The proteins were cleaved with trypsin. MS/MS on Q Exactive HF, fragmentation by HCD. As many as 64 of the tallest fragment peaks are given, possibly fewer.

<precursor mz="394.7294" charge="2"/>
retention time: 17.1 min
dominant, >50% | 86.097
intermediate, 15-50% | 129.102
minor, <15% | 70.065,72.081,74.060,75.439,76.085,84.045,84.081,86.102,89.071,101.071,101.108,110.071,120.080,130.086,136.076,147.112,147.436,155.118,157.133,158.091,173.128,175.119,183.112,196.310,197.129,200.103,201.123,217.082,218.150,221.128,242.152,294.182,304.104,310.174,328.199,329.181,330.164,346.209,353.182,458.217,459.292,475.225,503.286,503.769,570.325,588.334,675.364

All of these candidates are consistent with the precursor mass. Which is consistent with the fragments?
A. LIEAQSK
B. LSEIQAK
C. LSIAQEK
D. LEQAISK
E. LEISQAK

B: LSEIQAK. The b and y ions that match come to 2 for A, 8 for B, 4 for C, 2 for D and 4 for E.

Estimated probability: 99%
Interpreted peaks: y1 147.112; y2 218.150; y3 346.209; y4 459.292; y5 588.334; y6 675.364; b2 201.123; b3 330.164; y1-H2O 129.102; y1-NH3 130.086; y3-H2O 328.199; y3-NH3 329.181; y5-H2O 570.325; b2-H2O 183.112; a2 173.128; int QA 200.103; int SE 217.082; int IQ 242.152; imm E-H2O 84.045; imm K-NH3 84.081; imm L/I 86.097; imm Q 101.071; imm K 101.108